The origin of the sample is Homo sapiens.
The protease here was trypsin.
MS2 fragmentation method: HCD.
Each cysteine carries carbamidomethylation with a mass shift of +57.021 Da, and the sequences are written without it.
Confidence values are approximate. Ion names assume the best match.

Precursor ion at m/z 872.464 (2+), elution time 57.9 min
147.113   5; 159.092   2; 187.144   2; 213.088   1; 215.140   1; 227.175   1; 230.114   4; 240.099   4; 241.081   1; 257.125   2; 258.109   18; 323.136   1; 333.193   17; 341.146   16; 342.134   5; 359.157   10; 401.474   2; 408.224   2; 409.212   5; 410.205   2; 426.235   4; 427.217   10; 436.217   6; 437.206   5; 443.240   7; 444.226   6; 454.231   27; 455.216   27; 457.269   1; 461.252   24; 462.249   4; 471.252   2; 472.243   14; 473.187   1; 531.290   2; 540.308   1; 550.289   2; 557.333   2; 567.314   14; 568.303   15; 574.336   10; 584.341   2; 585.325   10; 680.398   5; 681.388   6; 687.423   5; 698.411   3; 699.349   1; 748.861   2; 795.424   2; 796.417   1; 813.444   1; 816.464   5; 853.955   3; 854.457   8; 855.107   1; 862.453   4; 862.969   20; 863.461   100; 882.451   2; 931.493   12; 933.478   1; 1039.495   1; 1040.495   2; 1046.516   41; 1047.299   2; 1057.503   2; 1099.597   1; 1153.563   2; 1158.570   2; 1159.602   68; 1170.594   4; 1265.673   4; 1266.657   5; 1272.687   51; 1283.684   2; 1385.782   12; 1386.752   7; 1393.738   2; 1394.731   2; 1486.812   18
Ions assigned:
147.113,y1 +K
333.193,y2 +W
461.252,y3 +Q
574.336,y4 +I
687.423,y5 +L
816.464,y6 +E
931.493,y7 +D
1046.516,y8 +D
1159.602,y9 +L
1272.687,y10 +I
1385.782,y11 +I
1486.812,y12 +T
258.109,b2 +QQ(+0.98)
359.157,b3 +T
472.243,b4 +I
585.325,b5 +I
698.411,b6 +L
813.444,b7 +D
1057.503,b9 +DE
1170.594,b10 +L
1283.684,b11 +I
443.240,y3-H2O
444.226,y3-NH3
240.099,b2-H2O
241.081,b2-NH3
341.146,b3-H2O
342.134,b3-NH3
454.231,b4-H2O
455.216,b4-NH3
567.314,b5-H2O
568.303,b5-NH3
680.398,b6-H2O
681.388,b6-NH3
795.424,b7-H2O
796.417,b7-NH3
1039.495,b9-H2O
1040.495,b9-NH3
1153.563,b10-NH3
1265.673,b11-H2O
1266.657,b11-NH3
1393.738,b12-H2O
230.114,a2
557.333,a5
863.461,prec-H2O^2
187.144,int(TI-CO)
215.140,int(TI)
227.175,int(II)
457.269,int(Q(+0.98)TII)
473.187,int(LDDE)
159.092,immonium W
1394.731,b12-H2O 13C
Leading candidate: QQ(+0.98)TIILDDELIQWK, very high, 99%
Modifications: deamidation on Q2 | Calculated monoisotopic mass: 1742.9091 Da | Matched intensity: 85% | Order not fixed by the main ion series: Q1-Q2